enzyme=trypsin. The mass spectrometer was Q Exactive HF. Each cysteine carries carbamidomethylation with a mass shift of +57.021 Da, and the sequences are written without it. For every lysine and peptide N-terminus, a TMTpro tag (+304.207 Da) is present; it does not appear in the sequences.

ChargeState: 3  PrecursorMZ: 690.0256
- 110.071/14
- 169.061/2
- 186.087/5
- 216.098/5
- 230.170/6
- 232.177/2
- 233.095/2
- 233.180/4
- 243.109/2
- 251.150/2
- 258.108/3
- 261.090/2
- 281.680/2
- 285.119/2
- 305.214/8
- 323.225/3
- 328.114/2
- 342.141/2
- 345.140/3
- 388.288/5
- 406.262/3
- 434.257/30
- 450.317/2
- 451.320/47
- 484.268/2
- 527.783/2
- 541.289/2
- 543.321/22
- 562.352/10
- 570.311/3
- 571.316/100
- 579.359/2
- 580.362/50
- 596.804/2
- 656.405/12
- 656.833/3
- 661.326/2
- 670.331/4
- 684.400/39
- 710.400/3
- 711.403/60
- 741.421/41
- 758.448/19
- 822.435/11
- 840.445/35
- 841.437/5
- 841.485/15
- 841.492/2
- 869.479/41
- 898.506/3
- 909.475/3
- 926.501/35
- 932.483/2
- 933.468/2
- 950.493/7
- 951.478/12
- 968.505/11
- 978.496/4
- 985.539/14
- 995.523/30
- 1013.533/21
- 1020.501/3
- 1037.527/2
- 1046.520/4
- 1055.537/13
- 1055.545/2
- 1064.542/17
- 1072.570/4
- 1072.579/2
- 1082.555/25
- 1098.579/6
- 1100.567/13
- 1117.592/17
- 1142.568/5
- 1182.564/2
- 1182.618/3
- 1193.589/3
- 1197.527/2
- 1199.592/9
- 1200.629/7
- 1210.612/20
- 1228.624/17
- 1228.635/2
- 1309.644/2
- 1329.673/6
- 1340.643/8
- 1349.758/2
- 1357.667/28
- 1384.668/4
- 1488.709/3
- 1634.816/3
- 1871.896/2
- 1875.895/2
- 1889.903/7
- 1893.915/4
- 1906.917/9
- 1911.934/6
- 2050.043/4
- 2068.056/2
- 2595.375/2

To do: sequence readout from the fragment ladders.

Precursor record: m/z 690.0256 | charge 3+ | neutral mass 2067.055 Da.

From the C-terminus, the y series, with water plus one proton (19.018) as its origin:
y1 451.320: +432.302 = K(+304.21)
y2 580.362: +129.042 = E
y3 711.403: +131.041 = M
y4 840.445: +129.042 = E
y5 968.505: +128.060 = Q
y6 1055.537: +87.032 = S
y7 1142.568: +87.031 = S
y8 1199.592: +57.024 = G
y10 1384.668: +185.076 = possibly A + N, or G + Q
y12 1634.816: +250.148 = possibly H + L/I
Intact peptide (MH+) less the final y ion: 433.25 = E with the terminal +304.21

b ions read from the N-terminal end; the starting point is a proton (1.007):
b1 434.257: +433.250 = E with the terminal +304.21
b2 571.316: +137.059 = H
b3 684.400: +113.084 = L/I
b4 741.421: +57.021 = G
b5 869.479: +128.058 = Q
b6 926.501: +57.022 = G
b7 1013.533: +87.032 = S
b8 1100.567: +87.034 = S
b9 1228.624: +128.057 = Q
b10 1357.667: +129.043 = E
b11 1488.709: +131.042 = M
How far from the last b ion to MH+ minus water? 561.34 = possibly E + K(+304.21)

The spectrum is assigned to EHLGQGSSQEMEK, calculated mass 2067.055 Da. The mass differences alone cannot distinguish L from I.

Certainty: very high
Interpreted peaks: 571.316 [b(2)]; 711.403 [y(3)]; 580.362 [y(2)]; 451.320 [y(1)]; 741.421 [b(4)]; 869.479 [b(5)]; 684.400 [b(3)]; 926.501 [b(6)]; 840.445 [y(4)]; 995.523 [b(7)-H2O]; 434.257 [b(1)]; 1357.667 [b(10)]; 1082.555 [b(8)-H2O]; 543.321 [a(2)]; 1013.533 [b(7)]; 1210.612 [b(9)-H2O]; 1228.624 [b(9)]; 841.485 [a(5)]; 985.539 [a(7)]; 110.071 [immonium H]; 1055.537 [y(6)]; 1100.567 [b(8)]; 656.405 [a(3)]; 951.478 [y(5)-NH3]; 822.435 [y(4)-H2O]; 968.505 [y(5)]; 562.352 [y(2)-H2O]; 1199.592 [y(8)]; 1340.643 [b(10)-NH3]; 305.214 [cleaved tag]; 1200.629 [a(9)]; 950.493 [y(5)-H2O]; 1329.673 [a(10)]; 1142.568 [y(7)]; 216.098 [internal-SQ]; 186.087 [internal-GQ]; 1384.668 [y(10)]; 1072.570 [a(8)]; 670.331 [b(10)-H2O^2]; 1634.816 [y(12)]; 345.140 [internal-SQE]; 1488.709 [b(11)]; 898.506 [a(6)]; 258.108 [internal-QE]; 406.262 [a(1)]; 909.475 [b(6)-NH3]; 1182.564 [y(8)-NH3]; 1309.644 [y(9)-H2O]; 2068.056 [prec]; 261.090 [internal-EM]; 251.150 [internal-HL]; 233.095 [internal-EM-CO]; 281.680 [y(2)-H2O^2]; 243.109 [internal-GQG]; 1037.527 [y(6)-H2O]